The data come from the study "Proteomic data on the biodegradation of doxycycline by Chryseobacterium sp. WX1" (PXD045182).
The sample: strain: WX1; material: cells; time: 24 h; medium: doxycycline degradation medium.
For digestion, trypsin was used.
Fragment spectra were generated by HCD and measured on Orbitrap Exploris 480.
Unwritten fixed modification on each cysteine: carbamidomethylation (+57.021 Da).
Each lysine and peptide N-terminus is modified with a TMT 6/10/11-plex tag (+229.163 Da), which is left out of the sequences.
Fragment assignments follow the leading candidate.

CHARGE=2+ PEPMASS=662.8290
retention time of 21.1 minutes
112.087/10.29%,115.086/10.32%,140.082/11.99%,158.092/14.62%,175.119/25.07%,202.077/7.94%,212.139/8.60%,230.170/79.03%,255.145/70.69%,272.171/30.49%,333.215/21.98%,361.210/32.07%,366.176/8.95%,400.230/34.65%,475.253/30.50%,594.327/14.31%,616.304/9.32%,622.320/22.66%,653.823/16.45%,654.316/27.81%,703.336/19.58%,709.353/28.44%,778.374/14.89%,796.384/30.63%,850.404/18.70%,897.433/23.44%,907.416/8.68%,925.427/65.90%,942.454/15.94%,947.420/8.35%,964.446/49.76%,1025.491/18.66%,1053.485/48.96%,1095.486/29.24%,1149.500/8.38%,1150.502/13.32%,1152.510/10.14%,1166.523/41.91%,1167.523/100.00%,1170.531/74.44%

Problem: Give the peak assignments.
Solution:
ion	m/z
y1+	175.119
y2+	272.171
y3+	400.230
y5+	616.304
y6+	703.336
y7+	850.404
y8+	964.446
b1+	361.210
b2+	475.253
b3+	622.320
b4+	709.353
b5+	796.384
b6+	925.427
b7+	1053.485
y1-NH3+	158.092
y2-NH3+	255.145
y8-NH3+	947.420
b5-H2O+	778.374
b6-H2O+	907.416
a1+	333.215
a3+	594.327
a6+	897.433
a7+	1025.491
precursor-H2O++	653.823
precursor-NH3++	654.316
imm. R-NH3	112.087
intact tag	230.170

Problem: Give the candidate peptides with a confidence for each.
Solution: MNFSSEQPR 99%

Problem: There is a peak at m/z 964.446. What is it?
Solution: The peak at m/z 964.446 belongs to y8+, i.e. the last 8 residues (NFSSEQPR), charge 1+.